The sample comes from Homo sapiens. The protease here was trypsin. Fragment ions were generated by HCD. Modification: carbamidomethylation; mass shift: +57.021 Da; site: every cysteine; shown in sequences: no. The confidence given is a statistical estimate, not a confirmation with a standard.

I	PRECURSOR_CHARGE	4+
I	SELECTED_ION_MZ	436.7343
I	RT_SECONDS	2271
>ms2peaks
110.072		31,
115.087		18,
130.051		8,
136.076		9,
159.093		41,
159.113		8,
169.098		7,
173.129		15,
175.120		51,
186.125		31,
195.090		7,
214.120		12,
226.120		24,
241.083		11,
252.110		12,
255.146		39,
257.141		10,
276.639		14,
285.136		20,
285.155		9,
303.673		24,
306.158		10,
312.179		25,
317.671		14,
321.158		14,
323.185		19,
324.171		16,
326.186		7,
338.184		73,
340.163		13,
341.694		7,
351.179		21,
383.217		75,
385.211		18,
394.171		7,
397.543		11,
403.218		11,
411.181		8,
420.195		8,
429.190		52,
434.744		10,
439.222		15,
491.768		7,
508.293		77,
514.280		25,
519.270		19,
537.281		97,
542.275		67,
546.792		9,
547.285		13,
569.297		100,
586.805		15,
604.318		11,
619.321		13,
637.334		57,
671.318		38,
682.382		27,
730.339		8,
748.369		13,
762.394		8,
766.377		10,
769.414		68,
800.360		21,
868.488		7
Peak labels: 175.120 (y1), 312.179 (y2), 383.217 (y3), 569.297 (y4), 285.155 (y4^2+), 682.382 (y5), 341.694 (y5^2+), 769.414 (y6), 385.211 (y6^2+), 257.141 (y6^3+), 868.488 (y7), 434.744 (y7^2+), 491.768 (y8^2+), 604.318 (y10^2+), 403.218 (y10^3+), 324.171 (b3), 537.281 (b6), 317.671 (b7^2+), 762.394 (b8), 276.639 (y4-NH3^2+), 546.792 (y9-H2O^2+), 547.285 (y9-NH3^2+), 169.098 (b2-H2O), 306.158 (b3-H2O), 519.270 (b6-H2O), 159.113 (a2), 186.125 (int. NV-CO), 195.090 (int. HG), 214.120 (int. NV), 226.120 (int. PQ), 252.110 (int. HGG), 340.163 (int. PQN), 351.179 (int. VHGG), 110.072 (imm H), 159.093 (imm W)
Interpretation: SVHGGVPQNVSLWAHR [99%]
Molecular formula: C77H118N26O21; Calculated mass: 1742.8965 Da; Mass error: +6.6 ppm; Protein: Hyaluronidase-2 (HYAL2, Q12891); Precursor neutral mass: 1742.908 Da